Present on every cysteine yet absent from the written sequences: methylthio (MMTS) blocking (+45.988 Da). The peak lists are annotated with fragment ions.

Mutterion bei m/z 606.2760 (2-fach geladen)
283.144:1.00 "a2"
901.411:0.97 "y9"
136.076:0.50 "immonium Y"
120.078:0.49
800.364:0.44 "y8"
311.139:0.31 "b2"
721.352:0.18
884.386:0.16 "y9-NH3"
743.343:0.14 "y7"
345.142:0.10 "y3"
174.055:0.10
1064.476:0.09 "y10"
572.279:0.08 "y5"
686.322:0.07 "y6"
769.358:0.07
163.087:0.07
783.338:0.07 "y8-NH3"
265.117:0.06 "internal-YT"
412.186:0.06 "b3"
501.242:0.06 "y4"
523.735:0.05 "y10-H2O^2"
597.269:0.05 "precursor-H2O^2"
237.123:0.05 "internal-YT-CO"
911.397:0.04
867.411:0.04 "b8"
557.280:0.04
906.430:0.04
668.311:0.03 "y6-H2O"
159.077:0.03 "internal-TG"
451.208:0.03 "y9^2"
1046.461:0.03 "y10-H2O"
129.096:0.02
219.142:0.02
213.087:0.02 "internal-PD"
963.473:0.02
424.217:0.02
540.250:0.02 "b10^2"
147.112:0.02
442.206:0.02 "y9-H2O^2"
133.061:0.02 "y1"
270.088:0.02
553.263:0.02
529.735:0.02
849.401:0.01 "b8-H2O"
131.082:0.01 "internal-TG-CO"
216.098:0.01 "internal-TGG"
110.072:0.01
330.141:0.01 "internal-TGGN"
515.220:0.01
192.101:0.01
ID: FYTGGNARPDN (0.99)
Chemical formula: C52H74N16O18
Explained intensity: 79%
Bond coverage: 9 of 10
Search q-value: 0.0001

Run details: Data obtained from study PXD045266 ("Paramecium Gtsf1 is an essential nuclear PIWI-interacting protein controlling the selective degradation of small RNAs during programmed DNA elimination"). Species: Paramecium triaurelia. Anti-FLAG M2 agarose IP of whole-cell lysates; on-bead TCEP/MMTS reduction-alkylation and trypsin digestion; nano-LC RP-18 (0-35% ACN, 160 min) on an Orbitrap Elite with data-dependent MS/MS; label-free quantification. Recorded for this sample: strain: 51; material: whole cells; time: about 1.5 h before onset of autogamy; extract: anti-FLAG immunoprecipitation. Peptides were produced with trypsin as the protease. The instrument used was LTQ Orbitrap Elite.